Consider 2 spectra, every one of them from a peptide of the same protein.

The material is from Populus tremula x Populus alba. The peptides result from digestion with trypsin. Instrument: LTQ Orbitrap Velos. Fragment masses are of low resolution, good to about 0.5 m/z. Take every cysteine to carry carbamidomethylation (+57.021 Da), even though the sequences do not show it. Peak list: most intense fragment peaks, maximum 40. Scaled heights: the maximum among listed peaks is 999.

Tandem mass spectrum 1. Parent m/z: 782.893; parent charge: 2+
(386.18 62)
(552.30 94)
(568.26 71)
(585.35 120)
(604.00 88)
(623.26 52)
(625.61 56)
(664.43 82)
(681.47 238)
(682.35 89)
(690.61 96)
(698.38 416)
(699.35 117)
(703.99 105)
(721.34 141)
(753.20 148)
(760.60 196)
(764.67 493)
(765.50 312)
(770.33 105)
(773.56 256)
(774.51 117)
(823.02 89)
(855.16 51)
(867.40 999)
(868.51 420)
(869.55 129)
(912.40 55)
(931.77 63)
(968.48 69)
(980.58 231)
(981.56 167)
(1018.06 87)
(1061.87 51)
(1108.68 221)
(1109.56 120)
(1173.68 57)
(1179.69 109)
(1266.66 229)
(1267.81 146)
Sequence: NALSAQLPAFCSSAK (secure)
Explained peaks: 552.30 is y5, 699.35 is y6, 770.33 is y7, 867.40 is y8, 980.58 is y9, 1108.68 is y10, 1179.69 is y11, 1266.66 is y12, 690.61 is y13²⁺, 386.18 is b4, 585.35 is b6, 698.38 is b7, 1173.68 is b11, 568.26 is b6-NH3, 868.51 is y8 isotope, 981.56 is y9 isotope, 1109.56 is y10 isotope, 1267.81 is y12 isotope

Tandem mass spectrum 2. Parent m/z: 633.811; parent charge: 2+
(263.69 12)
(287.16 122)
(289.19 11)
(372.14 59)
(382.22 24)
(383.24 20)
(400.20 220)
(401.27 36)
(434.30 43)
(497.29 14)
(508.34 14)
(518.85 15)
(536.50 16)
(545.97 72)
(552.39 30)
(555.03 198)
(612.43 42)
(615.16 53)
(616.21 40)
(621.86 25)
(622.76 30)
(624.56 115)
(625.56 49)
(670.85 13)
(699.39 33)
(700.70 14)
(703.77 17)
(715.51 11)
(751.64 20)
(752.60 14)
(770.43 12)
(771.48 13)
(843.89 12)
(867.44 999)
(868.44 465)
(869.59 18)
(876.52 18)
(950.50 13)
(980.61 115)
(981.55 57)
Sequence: SAQLPAFCSSAK (secure)
Explained peaks: 552.39 is y5, 699.39 is y6, 867.44 is y8, 434.30 is y8²⁺, 980.61 is y9, 555.03 is y10²⁺, 287.16 is b3, 400.20 is b4, 545.97 is y10-H2O²⁺, 382.22 is b4-H2O, 372.14 is a4, 624.56 is prec-H2O²⁺, 401.27 is b4 isotope, 868.44 is y8 isotope, 981.55 is y9 isotope

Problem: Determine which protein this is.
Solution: Putative polygalacturonase non-catalytic subunit (D5086_0000131040, A0A4U5Q728).

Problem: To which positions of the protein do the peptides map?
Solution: NALSAQLPAFCSSAK (84-98), SAQLPAFCSSAK (87-98).

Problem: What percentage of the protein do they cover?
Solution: 15/633 residues (2%).